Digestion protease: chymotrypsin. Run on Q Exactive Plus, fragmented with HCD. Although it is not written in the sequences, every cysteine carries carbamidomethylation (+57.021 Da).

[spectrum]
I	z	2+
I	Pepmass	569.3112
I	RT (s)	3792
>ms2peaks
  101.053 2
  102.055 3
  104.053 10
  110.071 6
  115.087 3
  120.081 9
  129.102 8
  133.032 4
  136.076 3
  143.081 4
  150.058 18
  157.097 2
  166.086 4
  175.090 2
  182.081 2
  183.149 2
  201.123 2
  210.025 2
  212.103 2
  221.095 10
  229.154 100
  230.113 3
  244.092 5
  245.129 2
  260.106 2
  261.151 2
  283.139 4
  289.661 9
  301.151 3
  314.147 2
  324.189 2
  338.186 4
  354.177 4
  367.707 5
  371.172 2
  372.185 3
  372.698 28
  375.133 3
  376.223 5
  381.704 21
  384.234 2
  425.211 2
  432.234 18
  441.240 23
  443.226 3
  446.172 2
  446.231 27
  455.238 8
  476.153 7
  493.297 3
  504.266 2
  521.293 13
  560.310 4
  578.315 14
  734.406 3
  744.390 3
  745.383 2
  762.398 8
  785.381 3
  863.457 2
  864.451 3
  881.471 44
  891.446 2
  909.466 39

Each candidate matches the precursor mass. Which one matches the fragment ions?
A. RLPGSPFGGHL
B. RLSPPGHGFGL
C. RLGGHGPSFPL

RLGGHGPSFPL, listed as C.

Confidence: 99%
Identified fragments: Imm-H (110.071), Imm-F (120.081), y(2) (229.154), int. FP (245.129), b(5)^2+ (261.151), b(6)^2+ (289.661), b(7)^2+ (338.186), b(8)-18^2+ (372.698), y(3) (376.223), b(8)^2+ (381.704), b(4) (384.234), b(9)-18^2+ (446.231), b(9)^2+ (455.238), a(5) (493.297), b(5)-17 (504.266), b(5) (521.293), y(5) (560.310), b(6) (578.315), a(8) (734.406), b(8)-18 (744.390), b(8) (762.398), a(9) (881.471), b(9) (909.466)